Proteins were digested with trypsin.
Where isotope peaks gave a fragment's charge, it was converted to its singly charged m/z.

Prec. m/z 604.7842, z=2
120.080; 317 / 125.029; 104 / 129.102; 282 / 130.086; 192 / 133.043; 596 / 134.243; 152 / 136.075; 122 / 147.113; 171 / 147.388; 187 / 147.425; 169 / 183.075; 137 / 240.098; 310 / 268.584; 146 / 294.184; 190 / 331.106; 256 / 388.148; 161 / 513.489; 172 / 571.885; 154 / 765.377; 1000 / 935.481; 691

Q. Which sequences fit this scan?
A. (ac)-AC(cam)GINLDEFK, 0.99

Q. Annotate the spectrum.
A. 120.080 -> F immonium | 129.102 -> y1-H2O | 130.086 -> y1-NH3 | 133.043 -> C(cam) immonium | 147.113 -> y1 | 294.184 -> y2 | 331.106 -> b3 | 765.377 -> y6 | 935.481 -> y8

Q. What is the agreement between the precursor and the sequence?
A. The m/z should be 604.7844 in theory, so the error is -0.4 ppm.